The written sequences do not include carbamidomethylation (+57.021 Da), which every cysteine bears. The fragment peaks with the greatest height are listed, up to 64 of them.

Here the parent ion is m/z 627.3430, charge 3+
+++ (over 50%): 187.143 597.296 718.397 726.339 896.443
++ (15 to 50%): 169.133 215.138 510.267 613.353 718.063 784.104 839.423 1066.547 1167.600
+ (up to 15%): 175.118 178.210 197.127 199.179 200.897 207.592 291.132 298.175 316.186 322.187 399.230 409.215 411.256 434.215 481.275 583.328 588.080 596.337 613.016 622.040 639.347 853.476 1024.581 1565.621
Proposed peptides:
1) TITLGGAVTGLGIESTSFR - 0.99
Modifications: none
Formula: C82H138N22O28
Calculated monoisotopic mass: 1879.0051 Da
Error: +1.1 ppm
Share of listed intensity explained: 60%
Bond coverage: 12 of 18
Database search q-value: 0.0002
Protein: Delta(24)-sterol reductase (MSMEG_6283, A0R5R4)
Residues: 101-119
Protein's organism: Mycolicibacterium smegmatis
Neutral mass: 1879.007 Da
Assignments: 175.118 y_1; 187.143 a_2; 197.127 b_2-18; 215.138 b_2; 298.175 b_3-18; 316.186 b_3; 322.187 y_2; 409.215 y_3; 411.256 b_4-18; 510.267 y_4; 596.337 b_7-18; 597.296 y_5; 726.339 y_6; 839.423 y_7; 853.476 b_10-18; 896.443 y_8; 1066.547 y_10; 1167.600 y_11

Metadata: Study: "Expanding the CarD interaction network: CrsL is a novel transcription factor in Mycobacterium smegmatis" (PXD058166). The origin of the sample is Mycolicibacterium smegmatis. The sample: material: cells; genotype: CarD-FLAG; treatment: anhydrotetracycline induction; dose: 1 ng/mL anhydrotetracycline; time: stationary phase (24 h); medium: Middlebrook 7H9 with 0.2% glycerol and 0.05% Tween 80; extract: anti-FLAG immunoprecipitation eluate. The protein sample was treated with trypsin for digestion. Acquisition details: instrument Orbitrap Fusion Lumos, fragmentation HCD.